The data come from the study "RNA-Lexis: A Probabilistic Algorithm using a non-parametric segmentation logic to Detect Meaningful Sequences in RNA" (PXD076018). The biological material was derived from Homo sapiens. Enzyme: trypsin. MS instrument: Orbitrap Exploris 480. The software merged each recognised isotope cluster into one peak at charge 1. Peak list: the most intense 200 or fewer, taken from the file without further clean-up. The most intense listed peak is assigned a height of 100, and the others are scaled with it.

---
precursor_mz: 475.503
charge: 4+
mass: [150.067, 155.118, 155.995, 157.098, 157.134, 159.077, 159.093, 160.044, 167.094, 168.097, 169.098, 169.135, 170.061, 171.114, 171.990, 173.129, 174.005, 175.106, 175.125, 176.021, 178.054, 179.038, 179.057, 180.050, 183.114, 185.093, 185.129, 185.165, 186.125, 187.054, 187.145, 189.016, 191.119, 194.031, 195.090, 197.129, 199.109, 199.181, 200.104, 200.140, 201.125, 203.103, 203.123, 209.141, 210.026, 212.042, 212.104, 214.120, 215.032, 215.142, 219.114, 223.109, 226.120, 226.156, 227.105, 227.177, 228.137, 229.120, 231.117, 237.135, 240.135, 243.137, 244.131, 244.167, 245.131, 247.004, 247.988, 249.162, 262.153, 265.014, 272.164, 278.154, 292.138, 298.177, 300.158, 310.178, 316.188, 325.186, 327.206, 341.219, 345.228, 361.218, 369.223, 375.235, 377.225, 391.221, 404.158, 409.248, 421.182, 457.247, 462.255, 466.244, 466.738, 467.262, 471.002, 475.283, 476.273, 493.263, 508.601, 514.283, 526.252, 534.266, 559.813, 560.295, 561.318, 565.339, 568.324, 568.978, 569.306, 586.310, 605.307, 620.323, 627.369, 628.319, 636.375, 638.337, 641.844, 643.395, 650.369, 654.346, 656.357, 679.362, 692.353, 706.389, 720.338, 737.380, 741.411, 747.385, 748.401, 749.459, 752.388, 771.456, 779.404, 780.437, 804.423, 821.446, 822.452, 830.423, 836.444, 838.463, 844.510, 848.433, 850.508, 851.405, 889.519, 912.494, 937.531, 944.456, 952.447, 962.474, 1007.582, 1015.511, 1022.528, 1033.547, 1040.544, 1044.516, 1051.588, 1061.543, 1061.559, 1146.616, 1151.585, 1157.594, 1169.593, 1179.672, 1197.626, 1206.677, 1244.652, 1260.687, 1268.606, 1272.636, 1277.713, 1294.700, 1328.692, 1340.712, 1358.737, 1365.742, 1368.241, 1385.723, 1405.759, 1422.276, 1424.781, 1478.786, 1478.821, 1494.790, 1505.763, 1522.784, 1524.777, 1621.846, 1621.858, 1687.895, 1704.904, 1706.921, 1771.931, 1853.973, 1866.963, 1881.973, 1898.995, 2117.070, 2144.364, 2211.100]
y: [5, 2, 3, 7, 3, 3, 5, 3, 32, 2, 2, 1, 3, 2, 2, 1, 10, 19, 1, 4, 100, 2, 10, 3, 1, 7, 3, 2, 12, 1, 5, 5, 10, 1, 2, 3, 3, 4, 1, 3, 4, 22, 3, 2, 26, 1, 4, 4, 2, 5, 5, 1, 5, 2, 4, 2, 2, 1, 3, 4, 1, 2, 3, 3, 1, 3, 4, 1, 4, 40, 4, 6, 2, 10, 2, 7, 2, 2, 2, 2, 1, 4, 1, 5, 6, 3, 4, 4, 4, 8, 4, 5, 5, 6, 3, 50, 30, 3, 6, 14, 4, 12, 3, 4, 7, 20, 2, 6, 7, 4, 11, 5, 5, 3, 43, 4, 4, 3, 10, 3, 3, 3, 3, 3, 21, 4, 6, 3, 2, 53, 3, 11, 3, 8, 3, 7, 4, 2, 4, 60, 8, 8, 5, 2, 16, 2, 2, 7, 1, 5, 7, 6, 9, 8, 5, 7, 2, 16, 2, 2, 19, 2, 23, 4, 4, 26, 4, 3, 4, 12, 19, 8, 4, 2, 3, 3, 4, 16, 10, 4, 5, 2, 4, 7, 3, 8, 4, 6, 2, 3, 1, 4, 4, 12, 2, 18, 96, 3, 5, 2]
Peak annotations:
278.154,y(2)
377.225,y(3)
514.283,y(4)
627.369,y(5)
741.411,y(6)
838.463,y(7)
937.531,y(8)
1179.672,y(10)
1294.700,y(11)
1365.742,y(12)
1478.821,y(13)
1704.904,y(15)
568.978,y(15)^3+
195.090,b(1)
421.182,b(3)
534.266,b(4)
605.307,b(5)
720.338,b(6)
848.433,b(7)
962.474,b(8)
1061.543,b(9)
1272.636,b(11)
1385.723,b(12)
1522.784,b(13)
1621.846,b(14)
1687.895,y(15)-NH3
830.423,b(7)-H2O
944.456,b(8)-H2O
1044.516,b(9)-NH3
1505.763,b(13)-NH3
167.094,a(1)
1033.547,a(9)
1244.652,a(11)
1494.790,a(13)
471.002,precursor-H2O^4+
1898.995,precursor
300.158,int(LAD)
325.186,int(PNL)
526.252,int(PELAD)
561.318,int(PNLHV)
654.346,int(PELADK)
692.353,int(PNLHVM)
168.097,a(1) 13C
Peptide: [+57.0215]-HPELADKNVPNLHVMK (uncertain, 55%); else H[+57.0215]PELADKNVPNLHVMK (outside chance, 25%); else HPE[+57.0215]LADKNVPNLHVMK (outside chance, 10%)
The doubt is over which residue is modified.
Measured neutral mass: 1897.983 Da